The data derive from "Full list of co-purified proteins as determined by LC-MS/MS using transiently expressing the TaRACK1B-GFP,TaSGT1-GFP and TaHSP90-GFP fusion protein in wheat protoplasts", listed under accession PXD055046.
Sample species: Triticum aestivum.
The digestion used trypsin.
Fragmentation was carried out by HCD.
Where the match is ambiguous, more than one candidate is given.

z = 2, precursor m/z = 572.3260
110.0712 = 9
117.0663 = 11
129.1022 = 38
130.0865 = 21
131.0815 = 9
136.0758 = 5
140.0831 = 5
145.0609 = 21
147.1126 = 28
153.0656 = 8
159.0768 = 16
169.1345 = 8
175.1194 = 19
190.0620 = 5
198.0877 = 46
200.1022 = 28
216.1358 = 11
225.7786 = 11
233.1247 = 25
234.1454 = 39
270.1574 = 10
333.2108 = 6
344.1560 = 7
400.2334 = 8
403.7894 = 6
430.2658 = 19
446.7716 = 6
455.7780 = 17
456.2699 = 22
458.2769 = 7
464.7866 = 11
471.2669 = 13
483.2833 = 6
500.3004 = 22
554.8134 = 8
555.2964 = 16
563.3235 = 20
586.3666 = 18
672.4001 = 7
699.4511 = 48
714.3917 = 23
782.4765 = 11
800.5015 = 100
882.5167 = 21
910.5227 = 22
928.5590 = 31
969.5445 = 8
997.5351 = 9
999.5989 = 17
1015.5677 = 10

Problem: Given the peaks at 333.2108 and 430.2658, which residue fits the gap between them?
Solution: That is a gap of 97.0550, so it matches proline (P) (residue mass 97.0528).

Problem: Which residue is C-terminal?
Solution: Lysine, written K.

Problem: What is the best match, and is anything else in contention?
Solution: GSAQTLRPVSK, probability 99%

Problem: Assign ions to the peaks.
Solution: a2+ (117.0663) | y1-H2O+ (129.1022) | y1-NH3+ (130.0865) | SA-CO internal (131.0815) | b2+ (145.0609) | y1+ (147.1126) | SA internal (159.0768) | b3-H2O+ (198.0877) | AQ internal (200.1022) | y2-H2O+ (216.1358) | y2+ (234.1454) | y3+ (333.2108) | b4+ (344.1560) | y4+ (430.2658) | y8-H2O++ (455.7780) | y8-NH3++ (456.2699) | y8++ (464.7866) | y9++ (500.3004) | parent-H2O++ (563.3235) | y5+ (586.3666) | y6+ (699.4511) | b7+ (714.3917) | y7+ (800.5015) | a9+ (882.5167) | b9+ (910.5227) | y8+ (928.5590) | a10+ (969.5445) | b10+ (997.5351) | y9+ (999.5989)